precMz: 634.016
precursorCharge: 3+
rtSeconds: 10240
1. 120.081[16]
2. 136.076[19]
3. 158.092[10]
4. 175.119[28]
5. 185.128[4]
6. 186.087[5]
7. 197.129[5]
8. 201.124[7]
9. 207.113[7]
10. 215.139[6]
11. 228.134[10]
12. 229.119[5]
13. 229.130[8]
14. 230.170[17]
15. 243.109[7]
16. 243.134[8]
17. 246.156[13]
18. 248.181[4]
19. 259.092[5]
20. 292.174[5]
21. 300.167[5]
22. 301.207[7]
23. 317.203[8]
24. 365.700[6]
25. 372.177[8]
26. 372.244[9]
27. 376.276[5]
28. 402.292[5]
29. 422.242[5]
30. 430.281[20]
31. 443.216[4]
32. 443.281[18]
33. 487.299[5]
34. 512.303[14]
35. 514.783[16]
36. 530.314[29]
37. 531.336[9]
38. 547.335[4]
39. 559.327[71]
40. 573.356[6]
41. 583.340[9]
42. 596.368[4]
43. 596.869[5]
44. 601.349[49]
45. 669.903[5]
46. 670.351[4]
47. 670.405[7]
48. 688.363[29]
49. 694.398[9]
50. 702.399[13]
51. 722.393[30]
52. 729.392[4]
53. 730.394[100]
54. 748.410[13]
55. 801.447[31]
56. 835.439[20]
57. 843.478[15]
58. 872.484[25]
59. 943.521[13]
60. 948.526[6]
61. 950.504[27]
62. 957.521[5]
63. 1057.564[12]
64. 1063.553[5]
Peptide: [+229.1629]-AAASAELNAALEELAAR
Match probability: 99%
Modified residues: a TMT 6/10/11-plex tag on the N-terminus; Chemical formula: C78[13C]4H139N22[15N]O28; Monoisotopic mass: 1899.0264 Da; Explained intensity: 61%; Bonds covered: 14 of 16; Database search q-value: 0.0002; Taxon: Homo sapiens; Neutral mass: 1899.026 Da; Order not shown by the fragments: L14-A15
Ion assignments: 158.092: y1-NH3, 175.119: y1, 185.128: int AL, 186.087: int NA, 215.139: int EL-CO, 228.134: int LN, 229.130: y2-NH3, 230.170: whole tag, 243.134: int EL, 246.156: y2, 259.092: int EE, 300.167: y3-NH3, 301.207: b1, 372.177: int LEE, 372.244: b2, 430.281: y4, 443.216: int ALEE, 443.281: b3, 512.303: b4-H2O, 530.314: b4, 573.356: a5, 583.340: b5-H2O, 601.349: b5, 670.351: y6-H2O, 688.363: y6, 702.399: a6, 730.394: b6, 801.447: y7, 843.478: b7, 872.484: y8, 943.521: y9, 957.521: b8, 1057.564: y10
Likely co-fragmented peptide: [+229.1629]-SLEYLDLSFNQIAR (3+), giving 487.299: y4, 559.327: b3, 722.393: b4, 748.410: y6, 835.439: y7, 948.526: y8, 950.504: b6, 1063.553: y9

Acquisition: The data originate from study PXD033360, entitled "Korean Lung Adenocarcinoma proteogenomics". Organism(s): Homo sapiens. The sample: material: lung tissue; clinical group: never-smoker lung adenocarcinoma without EGFR or ALK alteration; extract: tryptic peptides, high-pH reversed-phase fraction, global proteome; fraction: 10. Protein digestion was performed with trypsin. These are HCD spectra acquired on Q Exactive.